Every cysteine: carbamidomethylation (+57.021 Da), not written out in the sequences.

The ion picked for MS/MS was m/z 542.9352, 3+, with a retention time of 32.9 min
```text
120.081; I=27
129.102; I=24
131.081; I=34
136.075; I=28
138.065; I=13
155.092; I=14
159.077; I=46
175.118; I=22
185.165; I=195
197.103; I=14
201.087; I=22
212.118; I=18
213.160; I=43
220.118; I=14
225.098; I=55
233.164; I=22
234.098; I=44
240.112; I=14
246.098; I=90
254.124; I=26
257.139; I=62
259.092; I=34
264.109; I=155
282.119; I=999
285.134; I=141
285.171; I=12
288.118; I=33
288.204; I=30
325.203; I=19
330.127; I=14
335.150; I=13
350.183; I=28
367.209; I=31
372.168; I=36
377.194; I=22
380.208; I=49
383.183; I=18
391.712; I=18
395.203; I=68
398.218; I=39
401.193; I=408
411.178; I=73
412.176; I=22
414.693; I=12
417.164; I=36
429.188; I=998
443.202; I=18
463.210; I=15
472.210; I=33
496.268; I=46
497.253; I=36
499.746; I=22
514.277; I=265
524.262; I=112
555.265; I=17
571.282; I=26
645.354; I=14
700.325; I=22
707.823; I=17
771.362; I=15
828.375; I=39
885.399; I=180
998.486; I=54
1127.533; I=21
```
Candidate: VISAEELGGAEVHCR 90%
Formula: C67H111N21O24S
Precursor error: +0.4 ppm
Intensity explained: 15%
Protein match: Propionyl CoA carboxylase beta subunit (lpg1827, Q5ZUH1)
Protein positions: 226-240
Precursor neutral mass: 1625.784 Da
Specificity: one end was not made by the enzyme
Residues whose order the peaks leave open: V1-I2, S3-E5
What each peak is: 175.12 y1 | 335.15 y2 | 472.21 y3 | 571.28 y4 | 700.33 y5 | 771.36 y6 | 828.38 y7 | 414.69 y7(2+) | 885.40 y8 | 443.20 y8(2+) | 998.49 y9 | 499.75 y9(2+) | 1127.53 y10 | 707.82 y13(2+) | 213.16 b2 | 555.27 y10-18(2+) | 185.17 a2

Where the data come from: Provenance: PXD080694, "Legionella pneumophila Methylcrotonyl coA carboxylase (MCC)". Species in the dataset: Legionella pneumophila subsp. pneumophila and Legionella pneumophila subsp. pneumophila str. Philadelphia 1. Sample conditions: strain: Philadelphia 1 (ATCC 33152); extract: StrepXT affinity purification, SDS-PAGE gel band. Protein digestion was performed with trypsin. Measurements were performed with Orbitrap Exploris 240 as the instrument.